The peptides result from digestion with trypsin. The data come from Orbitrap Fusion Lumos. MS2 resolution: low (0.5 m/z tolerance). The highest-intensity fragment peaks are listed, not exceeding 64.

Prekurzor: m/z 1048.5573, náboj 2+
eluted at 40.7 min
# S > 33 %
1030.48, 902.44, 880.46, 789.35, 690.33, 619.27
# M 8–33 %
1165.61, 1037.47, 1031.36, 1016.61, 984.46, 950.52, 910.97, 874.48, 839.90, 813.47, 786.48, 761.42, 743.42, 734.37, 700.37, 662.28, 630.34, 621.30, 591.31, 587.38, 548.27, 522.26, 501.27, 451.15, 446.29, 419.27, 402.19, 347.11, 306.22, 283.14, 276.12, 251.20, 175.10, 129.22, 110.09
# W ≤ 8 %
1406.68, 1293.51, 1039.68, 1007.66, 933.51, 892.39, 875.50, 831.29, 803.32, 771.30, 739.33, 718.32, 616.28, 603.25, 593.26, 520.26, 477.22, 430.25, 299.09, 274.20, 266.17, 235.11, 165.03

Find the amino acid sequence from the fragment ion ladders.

The precursor sits at m/z 1048.5573 with charge 2+, so the neutral mass is 2095.100 Da.

Beginning at water plus a proton (19.018), read the y ions from the C-terminus:
y1 175.10: +156.08 = R
y2 274.20: +99.10 = V
y3 402.19: +127.99 = K/Q
y4 587.38: +185.19 = K(+57.02)
y5 700.37: +112.99 = L/I
y6 813.47: +113.10 = L/I
y7 950.52: +137.05 = H
y8 1037.47: +86.95 = S
y9 1165.61: +128.14 = K/Q
y11 1406.68: +241.07 = a gap that fits K/Q + L/I (order open)
The whole peptide (MH+) lies 689.43 above the last y ion, matching residues left unassigned

b series from the N-terminal end, starting value H+ (1.007):
b2 276.12: +275.11 = a gap that fits C(+57.02) + D, or F + K/Q, or K/Q + M(+15.99) (order open)
b3 347.11: +70.99 = A
b(n) 690.33: +343.22 = residues left unassigned
b(n) 803.32: +112.99 = L/I

Joining the ladders at b 803.32 and y 1165.61: 128.18 = K/Q

So far the sequence reads {275.11}A{343.22}L(K/Q)(K/Q)SHLLK(+57.02)(K/Q)VR, with masses in place of the unread parts. Leu and Ile weigh the same, so both are written L.

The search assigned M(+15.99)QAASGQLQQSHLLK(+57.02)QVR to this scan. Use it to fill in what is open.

- M(+15.99)Q: calculated 275.094, observed 275.11
- ASGQ: calculated 343.149, observed 343.22
Whole peptide: calculated 2095.096 Da, measured 2095.100.

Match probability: 0.90
Peak identities: {"110.09": "imm H", "175.10": "y1", "274.20": "y2", "276.12": "b2", "347.11": "b3", "402.19": "y3", "477.22": "a5", "587.38": "y4", "662.28": "a7", "690.33": "b7", "700.37": "y5", "803.32": "b8", "813.47": "y6", "839.90": "y14^2+", "910.97": "y16^2+", "933.51": "y7-NH3", "950.52": "y7", "1037.47": "y8", "1039.68": "precursor-H2O^2+", "1165.61": "y9", "1406.68": "y11"}